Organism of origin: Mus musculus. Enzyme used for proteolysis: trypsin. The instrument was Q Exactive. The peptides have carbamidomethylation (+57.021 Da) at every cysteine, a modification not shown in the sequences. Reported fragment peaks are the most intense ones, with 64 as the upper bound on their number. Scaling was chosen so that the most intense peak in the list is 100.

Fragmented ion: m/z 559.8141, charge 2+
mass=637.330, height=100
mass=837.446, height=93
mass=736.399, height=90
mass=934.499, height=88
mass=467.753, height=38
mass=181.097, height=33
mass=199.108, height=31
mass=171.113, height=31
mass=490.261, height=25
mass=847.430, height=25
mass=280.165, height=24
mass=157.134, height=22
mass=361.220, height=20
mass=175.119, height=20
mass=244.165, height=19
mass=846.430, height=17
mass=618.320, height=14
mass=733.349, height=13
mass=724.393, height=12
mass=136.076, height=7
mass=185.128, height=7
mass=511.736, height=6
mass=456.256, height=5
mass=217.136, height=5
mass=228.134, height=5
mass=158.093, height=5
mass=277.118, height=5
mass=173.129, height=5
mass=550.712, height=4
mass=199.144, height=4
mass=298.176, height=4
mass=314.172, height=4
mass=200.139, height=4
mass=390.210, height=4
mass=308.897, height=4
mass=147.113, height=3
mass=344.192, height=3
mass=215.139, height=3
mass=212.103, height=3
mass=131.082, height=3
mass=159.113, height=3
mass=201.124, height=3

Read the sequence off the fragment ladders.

The precursor, m/z 559.8141 with charge state 2+, has neutral mass 1117.614 Da.

y ladder as read from the C-terminus, with water plus a proton (19.018) as the base:
y1 175.119: +156.101 = R
y3 361.220: +186.101 = a gap that could be S + V
y4 490.261: +129.041 = E
y5 637.330: +147.069 = F
y6 736.399: +99.069 = V
y7 837.446: +101.047 = T
y8 934.499: +97.053 = P
Mass difference, last y ion to MH+: 184.12 = a gap that could be A + L/I

What the steps support is [gap 184.12]PTVFE[gap 186.101]R; they leave the rest open.

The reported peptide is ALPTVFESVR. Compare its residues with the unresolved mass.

The gap of 184.12 is AL, calculated 184.121.
The gap of 186.101 is SV, calculated 186.100.
The whole peptide comes to 1117.613 Da, against 1117.614 measured.

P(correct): 0.99
Ion assignments: 157.134 is a(2); 158.093 is y(1)-NH3; 171.113 is internal-PT-CO; 173.129 is internal-TV-CO; 175.119 is y(1); 181.097 is internal-PT-H2O; 185.128 is b(2); 199.108 is internal-PT; 201.124 is internal-TV; 277.118 is internal-FE; 280.165 is internal-PTV-H2O; 298.176 is internal-PTV; 344.192 is y(3)-NH3; 361.220 is y(3); 467.753 is y(8) 2+; 490.261 is y(4); 637.330 is y(5); 736.399 is y(6); 837.446 is y(7); 934.499 is y(8)